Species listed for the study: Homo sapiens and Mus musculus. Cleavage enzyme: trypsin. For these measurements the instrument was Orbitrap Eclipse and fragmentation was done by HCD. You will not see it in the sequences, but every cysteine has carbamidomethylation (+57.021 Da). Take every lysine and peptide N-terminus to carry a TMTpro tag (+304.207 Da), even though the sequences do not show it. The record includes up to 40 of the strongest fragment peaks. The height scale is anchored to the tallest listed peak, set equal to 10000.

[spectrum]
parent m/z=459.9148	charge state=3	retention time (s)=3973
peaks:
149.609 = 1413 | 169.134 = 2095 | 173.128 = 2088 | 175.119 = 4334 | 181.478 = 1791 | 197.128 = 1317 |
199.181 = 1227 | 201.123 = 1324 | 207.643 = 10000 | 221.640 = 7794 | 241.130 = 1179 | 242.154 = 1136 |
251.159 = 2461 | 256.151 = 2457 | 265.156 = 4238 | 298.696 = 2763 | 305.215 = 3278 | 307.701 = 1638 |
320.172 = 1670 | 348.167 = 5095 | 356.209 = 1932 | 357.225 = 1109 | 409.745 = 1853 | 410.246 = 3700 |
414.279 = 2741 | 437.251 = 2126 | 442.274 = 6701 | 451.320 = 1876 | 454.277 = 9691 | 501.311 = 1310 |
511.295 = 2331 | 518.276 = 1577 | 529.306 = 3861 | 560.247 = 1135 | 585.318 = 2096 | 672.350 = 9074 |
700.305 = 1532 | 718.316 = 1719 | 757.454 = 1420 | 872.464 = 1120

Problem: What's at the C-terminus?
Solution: R, that is, arginine.

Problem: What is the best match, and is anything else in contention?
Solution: HSISMPVM(ox)R, 85%; HSISM(ox)PVMR, 15%
Too few site-determining ions to place the modification firmly.

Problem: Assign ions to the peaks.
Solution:
m/z 175.119: y1
m/z 221.640: b1++
m/z 256.151: b2-H2O++
m/z 265.156: b2++
m/z 305.215: whole tag
m/z 356.209: b4-H2O++
m/z 357.225: y3-CH4SO
m/z 414.279: a1
m/z 442.274: b1
m/z 454.277: y4-CH4SO
m/z 501.311: a2
m/z 511.295: b2-H2O
m/z 518.276: y4
m/z 529.306: b2
m/z 585.318: y5-CH4SO
m/z 672.350: y6-CH4SO
m/z 872.464: y8-CH4SO

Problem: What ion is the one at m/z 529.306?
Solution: The identity of the m/z 529.306 peak is b2: the first 2 residues (HS), charge 1+.

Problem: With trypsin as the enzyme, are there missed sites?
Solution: None present.